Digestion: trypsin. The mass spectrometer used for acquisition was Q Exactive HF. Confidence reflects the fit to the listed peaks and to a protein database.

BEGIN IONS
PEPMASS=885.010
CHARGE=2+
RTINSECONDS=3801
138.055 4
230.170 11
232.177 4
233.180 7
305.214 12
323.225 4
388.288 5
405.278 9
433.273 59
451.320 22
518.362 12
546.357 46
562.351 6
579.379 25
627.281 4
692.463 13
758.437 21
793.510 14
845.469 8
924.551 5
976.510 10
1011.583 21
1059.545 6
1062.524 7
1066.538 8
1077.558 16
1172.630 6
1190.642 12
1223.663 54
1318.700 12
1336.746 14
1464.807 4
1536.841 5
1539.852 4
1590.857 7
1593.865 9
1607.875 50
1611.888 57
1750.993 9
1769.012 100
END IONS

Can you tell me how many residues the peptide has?
10 residues in total.

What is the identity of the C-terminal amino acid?
K, that is, lysine.

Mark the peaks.
305.214 (intact tag); 405.278 (a1); 433.273 (b1); 451.320 (y1); 518.362 (a2); 546.357 (b2); 562.351 (y2-NH3); 579.379 (y2); 692.463 (y3); 758.437 (b4); 793.510 (y4); 845.469 (b5); 924.551 (y5); 976.510 (b6); 1011.583 (y6); 1059.545 (b7-H2O); 1077.558 (b7); 1172.630 (b8-H2O); 1190.642 (b8); 1223.663 (y8); 1318.700 (b9); 1336.746 (y9); 1769.012 (prec)

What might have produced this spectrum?
[TMTpro]-QLPDSMTIQK[TMTpro] (prob. 99%)

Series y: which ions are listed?
y1, y2, y3, y4, y5, y6, y8 and y9.

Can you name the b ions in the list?
b1, b2, b4, b5, b6, b7, b8 and b9.

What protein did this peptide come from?
Tubulin-specific chaperone E (Tbce, Q5FVQ9), residues 461 to 470; the same sequence is also encoded elsewhere (other genes: 1).

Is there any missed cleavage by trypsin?
No missed cleavages.